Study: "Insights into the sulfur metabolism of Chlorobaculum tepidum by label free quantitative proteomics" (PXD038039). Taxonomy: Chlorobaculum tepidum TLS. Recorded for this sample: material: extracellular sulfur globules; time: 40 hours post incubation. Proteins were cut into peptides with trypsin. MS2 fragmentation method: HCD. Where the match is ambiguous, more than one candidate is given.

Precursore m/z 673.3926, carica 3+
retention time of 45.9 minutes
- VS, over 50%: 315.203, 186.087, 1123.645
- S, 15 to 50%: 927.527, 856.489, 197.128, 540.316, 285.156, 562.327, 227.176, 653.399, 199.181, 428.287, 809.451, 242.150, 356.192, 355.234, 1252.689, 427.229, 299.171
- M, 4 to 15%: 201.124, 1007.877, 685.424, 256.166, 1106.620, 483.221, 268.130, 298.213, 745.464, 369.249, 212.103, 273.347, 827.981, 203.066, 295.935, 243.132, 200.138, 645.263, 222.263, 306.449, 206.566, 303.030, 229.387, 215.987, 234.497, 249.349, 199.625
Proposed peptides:
1. GQVAAIIIEPVAGNTGVIPAK (0.99)
Calculated mass: 2017.1572 Da
Matched intensity: 78%
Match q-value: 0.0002
Protein: Glutamate-1-semialdehyde 2,1-aminomutase (hemL, Q8KAQ7)
Residues: 200-220
Species: Chlorobaculum tepidum
Order taken from the database: G1-Q2, P10-V11, G13-N14, T15-V17, P19-K21
Fragment assignments:
b2 186.087
int PV 197.128
int II-CO 199.181
y2-H2O 200.138
y2-NH3 201.124
int II 227.176
int VAA 242.150
int IE 243.132
int AAI 256.166
b3-NH3 268.130
b3 285.156
int AII 298.213
int QVA 299.171
y3 315.203
int VAAI 355.234
b4 356.192
int AAII 369.249
b5 427.229
y4 428.287
b6 540.316
y12^2+ 562.327
b7 653.399
y7 685.424
y9 856.489
y10 927.527
y12-NH3 1106.620
y12 1123.645
y13 1252.689